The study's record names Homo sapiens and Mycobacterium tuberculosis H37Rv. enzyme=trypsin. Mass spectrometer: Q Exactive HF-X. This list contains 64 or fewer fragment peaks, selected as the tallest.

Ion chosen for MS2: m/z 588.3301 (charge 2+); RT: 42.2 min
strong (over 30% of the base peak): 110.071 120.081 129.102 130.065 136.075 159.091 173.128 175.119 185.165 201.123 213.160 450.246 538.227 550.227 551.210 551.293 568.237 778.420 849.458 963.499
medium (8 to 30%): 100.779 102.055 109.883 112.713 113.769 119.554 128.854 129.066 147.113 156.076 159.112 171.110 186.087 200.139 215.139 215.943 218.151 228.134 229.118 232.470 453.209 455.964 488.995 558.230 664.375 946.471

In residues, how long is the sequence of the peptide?
11 amino acid residues.

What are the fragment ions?
y1 175.119
y4 450.246
y5 551.293
y6 664.375
y7 778.420
y8 849.458
y9 963.499
b2 213.160
y9-NH3 946.471
a2 185.165
imm F 120.081

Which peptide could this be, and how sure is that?
VINANLTGAFR
Match confidence: very strong
Other contenders: none in contention

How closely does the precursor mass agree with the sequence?
The computed m/z is 588.3302; the error is therefore -0.2 ppm.

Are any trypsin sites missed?
There are none.

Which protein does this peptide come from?
3-oxoacyl-[acyl-carrier-protein] reductase MabA (mabA, P9WGT3, Mycobacterium tuberculosis), residues 108 to 118.

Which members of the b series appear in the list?
b2.